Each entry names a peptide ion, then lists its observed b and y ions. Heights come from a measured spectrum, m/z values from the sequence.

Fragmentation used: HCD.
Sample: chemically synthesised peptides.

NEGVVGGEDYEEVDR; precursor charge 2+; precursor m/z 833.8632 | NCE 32
175.119; 210 y1
244.093; 730 b2
290.146; 30 y2
301.114; 720 b3
389.214; 70 y3
400.183; 290 b4
499.251; 30 b5
518.257; 100 y4
556.273; 80 b6
647.299; 50 y5
810.363; 260 y6
925.390; 130 y7
1054.432; 60 y8
1111.454; 230 y9
1168.475; 1000 y10
1267.544; 800 y11
1366.612; 60 y12
1423.634; 160 y13

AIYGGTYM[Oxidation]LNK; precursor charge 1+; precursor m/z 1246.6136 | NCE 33
147.113; 108 y1
185.128; 169 b2
261.156; 639 y2
348.192; 108 b3
374.240; 603 y3
521.275; 1000 y4
563.282; 590 b6
684.339; 482 y5
726.346; 337 b7
785.386; 217 y6
842.408; 253 y7
873.381; 470 b8
899.429; 542 y8
986.465; 193 b9
1062.492; 434 y9

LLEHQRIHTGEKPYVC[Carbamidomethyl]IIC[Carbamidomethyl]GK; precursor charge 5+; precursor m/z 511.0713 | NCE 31
147.113; 270 y1
204.134; 320 y2
227.175; 160 b2
356.218; 40 b3
364.165; 1000 y3
375.685; 40 y6^2
389.222; 70 b6^2
477.249; 750 y4
514.293; 160 b8^2
555.278; 110 y9^2
564.817; 40 b9^2
568.306; 160 b14^3
590.333; 350 y5
601.328; 240 b15^3
619.325; 60 y10^2
644.338; 100 y16^3
654.672; 220 b16^3
657.849; 150 b11^2
687.024; 90 y17^3
692.367; 80 b17^3
712.357; 90 y12^2
721.897; 120 b12^2
732.710; 80 y18^3
750.364; 510 y6
762.881; 100 y13^2
802.412; 80 b20^3
831.411; 30 y14^2
849.432; 100 y7
851.955; 40 b14^2
981.504; 50 b16^2
1109.548; 80 y9